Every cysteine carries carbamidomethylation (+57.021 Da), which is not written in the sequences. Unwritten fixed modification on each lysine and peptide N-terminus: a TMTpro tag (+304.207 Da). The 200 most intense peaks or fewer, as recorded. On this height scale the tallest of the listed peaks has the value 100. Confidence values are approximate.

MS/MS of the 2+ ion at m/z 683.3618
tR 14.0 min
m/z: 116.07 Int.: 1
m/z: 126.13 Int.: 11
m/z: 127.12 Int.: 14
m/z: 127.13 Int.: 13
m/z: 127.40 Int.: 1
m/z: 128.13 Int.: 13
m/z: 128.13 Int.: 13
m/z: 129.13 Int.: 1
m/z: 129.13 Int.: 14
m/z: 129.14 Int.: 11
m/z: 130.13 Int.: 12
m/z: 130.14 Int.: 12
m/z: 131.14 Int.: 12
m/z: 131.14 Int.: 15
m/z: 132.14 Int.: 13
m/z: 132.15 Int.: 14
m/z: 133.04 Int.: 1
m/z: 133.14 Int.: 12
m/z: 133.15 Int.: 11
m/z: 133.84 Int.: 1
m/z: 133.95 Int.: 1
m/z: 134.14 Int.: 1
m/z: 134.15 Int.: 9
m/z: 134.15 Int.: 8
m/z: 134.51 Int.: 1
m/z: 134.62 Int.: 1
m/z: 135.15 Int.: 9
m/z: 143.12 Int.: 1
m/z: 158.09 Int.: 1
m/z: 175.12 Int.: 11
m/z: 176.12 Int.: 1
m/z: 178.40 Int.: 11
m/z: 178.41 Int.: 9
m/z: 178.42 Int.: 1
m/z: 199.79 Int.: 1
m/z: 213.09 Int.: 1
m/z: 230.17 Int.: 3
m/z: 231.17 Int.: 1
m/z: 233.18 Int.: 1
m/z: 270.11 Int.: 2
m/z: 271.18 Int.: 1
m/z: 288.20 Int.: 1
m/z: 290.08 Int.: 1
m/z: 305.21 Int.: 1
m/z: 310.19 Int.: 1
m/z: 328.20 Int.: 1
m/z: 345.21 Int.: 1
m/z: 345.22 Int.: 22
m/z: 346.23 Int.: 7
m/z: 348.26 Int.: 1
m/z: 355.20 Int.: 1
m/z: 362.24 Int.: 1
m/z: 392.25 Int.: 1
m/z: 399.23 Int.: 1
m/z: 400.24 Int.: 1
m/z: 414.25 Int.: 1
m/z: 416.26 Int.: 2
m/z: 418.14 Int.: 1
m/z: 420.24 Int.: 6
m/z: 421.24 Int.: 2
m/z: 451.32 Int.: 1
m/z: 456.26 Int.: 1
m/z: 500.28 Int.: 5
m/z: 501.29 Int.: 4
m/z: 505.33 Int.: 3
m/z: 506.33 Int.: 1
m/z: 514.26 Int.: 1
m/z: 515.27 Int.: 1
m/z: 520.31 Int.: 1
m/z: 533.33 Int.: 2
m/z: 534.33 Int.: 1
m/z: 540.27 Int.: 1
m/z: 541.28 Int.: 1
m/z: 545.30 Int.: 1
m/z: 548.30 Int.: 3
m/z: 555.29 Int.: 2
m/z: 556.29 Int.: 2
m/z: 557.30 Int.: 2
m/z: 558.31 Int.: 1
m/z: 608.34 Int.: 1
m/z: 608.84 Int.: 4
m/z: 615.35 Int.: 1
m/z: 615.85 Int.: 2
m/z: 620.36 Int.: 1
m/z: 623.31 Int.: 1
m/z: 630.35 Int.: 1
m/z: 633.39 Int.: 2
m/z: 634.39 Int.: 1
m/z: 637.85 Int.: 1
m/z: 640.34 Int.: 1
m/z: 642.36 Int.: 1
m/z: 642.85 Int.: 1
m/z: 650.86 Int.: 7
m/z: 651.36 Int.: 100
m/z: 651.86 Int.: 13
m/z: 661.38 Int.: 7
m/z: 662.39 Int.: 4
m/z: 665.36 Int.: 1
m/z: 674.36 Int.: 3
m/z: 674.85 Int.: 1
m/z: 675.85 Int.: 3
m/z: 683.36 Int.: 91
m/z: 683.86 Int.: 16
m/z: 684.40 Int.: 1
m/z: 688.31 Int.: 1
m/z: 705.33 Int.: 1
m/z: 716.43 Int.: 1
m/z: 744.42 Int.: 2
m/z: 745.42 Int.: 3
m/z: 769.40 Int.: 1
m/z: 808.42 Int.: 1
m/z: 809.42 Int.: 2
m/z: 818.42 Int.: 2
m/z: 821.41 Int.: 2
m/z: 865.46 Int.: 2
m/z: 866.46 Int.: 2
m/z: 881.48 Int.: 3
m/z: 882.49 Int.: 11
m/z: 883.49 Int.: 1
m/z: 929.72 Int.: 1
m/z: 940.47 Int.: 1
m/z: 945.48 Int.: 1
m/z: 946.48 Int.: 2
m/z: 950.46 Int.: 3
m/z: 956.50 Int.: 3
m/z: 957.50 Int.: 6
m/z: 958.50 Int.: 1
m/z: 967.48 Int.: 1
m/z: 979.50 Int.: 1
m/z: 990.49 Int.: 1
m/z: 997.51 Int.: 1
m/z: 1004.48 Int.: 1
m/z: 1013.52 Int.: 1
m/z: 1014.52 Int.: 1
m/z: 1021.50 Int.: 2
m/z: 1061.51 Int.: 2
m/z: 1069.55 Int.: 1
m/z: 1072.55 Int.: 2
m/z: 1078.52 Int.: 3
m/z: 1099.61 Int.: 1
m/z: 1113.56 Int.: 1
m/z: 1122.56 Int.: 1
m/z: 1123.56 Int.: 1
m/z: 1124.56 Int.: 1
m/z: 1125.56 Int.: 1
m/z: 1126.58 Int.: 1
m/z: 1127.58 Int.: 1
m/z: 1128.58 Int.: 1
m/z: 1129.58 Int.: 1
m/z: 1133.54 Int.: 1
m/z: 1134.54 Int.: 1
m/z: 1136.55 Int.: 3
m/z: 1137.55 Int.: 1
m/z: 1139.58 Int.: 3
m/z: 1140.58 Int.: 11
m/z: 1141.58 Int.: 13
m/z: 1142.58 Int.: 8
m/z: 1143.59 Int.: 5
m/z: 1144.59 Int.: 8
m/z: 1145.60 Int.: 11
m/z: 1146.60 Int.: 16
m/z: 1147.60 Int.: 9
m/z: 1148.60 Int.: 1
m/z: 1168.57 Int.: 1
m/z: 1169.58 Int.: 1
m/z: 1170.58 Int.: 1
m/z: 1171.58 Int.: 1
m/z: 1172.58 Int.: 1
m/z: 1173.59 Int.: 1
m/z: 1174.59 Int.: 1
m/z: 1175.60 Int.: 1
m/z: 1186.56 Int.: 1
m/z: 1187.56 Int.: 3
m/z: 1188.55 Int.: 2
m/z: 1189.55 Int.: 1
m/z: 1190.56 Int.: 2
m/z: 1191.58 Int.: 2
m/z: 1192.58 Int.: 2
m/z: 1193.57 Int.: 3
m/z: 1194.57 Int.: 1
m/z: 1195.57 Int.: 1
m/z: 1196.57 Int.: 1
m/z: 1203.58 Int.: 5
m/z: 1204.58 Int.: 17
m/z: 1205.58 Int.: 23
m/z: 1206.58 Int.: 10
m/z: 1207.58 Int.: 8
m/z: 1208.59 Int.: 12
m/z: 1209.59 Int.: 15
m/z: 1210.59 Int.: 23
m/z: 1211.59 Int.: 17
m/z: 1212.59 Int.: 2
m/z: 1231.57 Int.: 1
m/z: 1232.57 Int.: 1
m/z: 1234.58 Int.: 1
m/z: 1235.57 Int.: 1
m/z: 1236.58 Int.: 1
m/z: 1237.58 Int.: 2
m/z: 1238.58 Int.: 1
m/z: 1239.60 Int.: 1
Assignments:
ion	m/z
y1	175.12
y2	288.20
y3	416.26
y4	545.30
y5	705.33
y6	818.42
y8	1004.48
b1	362.24
b3	548.30
b4	661.38
b5	821.41
b6	950.46
b7	1078.52
y1-NH3	158.09
y2-NH3	271.18
y3-NH3	399.23
y5-NH3	688.31
b8-H2O	1173.59
a3	520.31
a4	633.39
parent-H2O(2+)	674.36
parent-NH3(2+)	674.85
parent(2+)	683.36
imm C(cam)	133.04
intact tag	305.21
reporter ion	126.13
reporter ion	127.12
reporter ion	127.13
reporter ion	128.13
reporter ion	128.13
reporter ion	129.13
reporter ion	129.13
reporter ion	129.14
reporter ion	130.13
reporter ion	130.14
reporter ion	131.14
reporter ion	131.14
reporter ion	132.14
reporter ion	132.15
reporter ion	133.14
reporter ion	133.15
reporter ion	134.14
reporter ion	134.15
reporter ion	134.15
reporter ion	135.15
y1+i	176.12
a4+i	634.39
b4+i	662.39
parent(2+)+i	683.86
b8-H2O+i	1174.59
b8-H2O+2i	1175.60
Best hit: GGEICEQLR
Certainty: 90%
Modifications: only the fixed ones
Chemical formula: C50[13C]7H97N15[15N]2O19S
Error: +3.5 ppm
Intensity explained: 41%
Protein match: Valine--tRNA ligase, mitochondrial (VARS2, Q5ST30)
Measured neutral mass: 1364.709 Da
Order not shown by the fragments: G2-E3

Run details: Sampled organism(s): Homo sapiens. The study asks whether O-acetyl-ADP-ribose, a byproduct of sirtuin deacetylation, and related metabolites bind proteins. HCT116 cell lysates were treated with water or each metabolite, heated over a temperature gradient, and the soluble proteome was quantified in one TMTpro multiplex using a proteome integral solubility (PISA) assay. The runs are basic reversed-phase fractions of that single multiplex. Experimental condition: strain: HCT116; material: cell lysate; extract: soluble fraction after 48-58 °C heat gradient; multiplexed treatments: water control, O-acetyl-ADP-ribose, ADP-ribose, nicotinamide, NAD, AMP (1 mM each). The protease used was trypsin. Instrument: Orbitrap Fusion Lumos; fragmentation: HCD.